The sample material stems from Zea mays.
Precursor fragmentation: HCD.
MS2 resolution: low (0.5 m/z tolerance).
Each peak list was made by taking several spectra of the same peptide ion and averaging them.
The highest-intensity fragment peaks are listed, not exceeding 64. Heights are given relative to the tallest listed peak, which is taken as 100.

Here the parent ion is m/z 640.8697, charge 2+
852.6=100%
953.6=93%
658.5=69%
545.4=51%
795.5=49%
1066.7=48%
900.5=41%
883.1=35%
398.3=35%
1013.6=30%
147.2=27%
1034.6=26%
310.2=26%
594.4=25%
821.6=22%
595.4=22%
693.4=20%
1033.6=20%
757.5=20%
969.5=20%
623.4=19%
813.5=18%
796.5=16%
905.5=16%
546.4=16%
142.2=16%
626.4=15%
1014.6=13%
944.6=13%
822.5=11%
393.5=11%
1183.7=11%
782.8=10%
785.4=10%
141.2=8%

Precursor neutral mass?
With 1.00728 as the proton mass, (m/z − 1.00728) × 2 = 1279.725 Da.

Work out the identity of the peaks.
310.2 = b3-H2O; 398.3 = y3-H2O or y6^2+; 545.4 = y4; 546.4 = y4 13C; 623.4 = b6; 658.5 = y5; 795.5 = y6; 796.5 = y6 13C; 852.6 = y7; 953.6 = y8; 1066.7 = y9

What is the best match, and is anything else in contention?
LTLTGHIEQIR (prob. 0.99)

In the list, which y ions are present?
y4, y5, y6, y7, y8 and y9.

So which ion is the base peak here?
m/z 852.6 is y7: the last 7 residues (GHIEQIR), charge 1+.

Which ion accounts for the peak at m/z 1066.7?
The m/z 1066.7 peak is y9, meaning the last 9 residues (LTGHIEQIR), charge 1+.

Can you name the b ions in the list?
b6.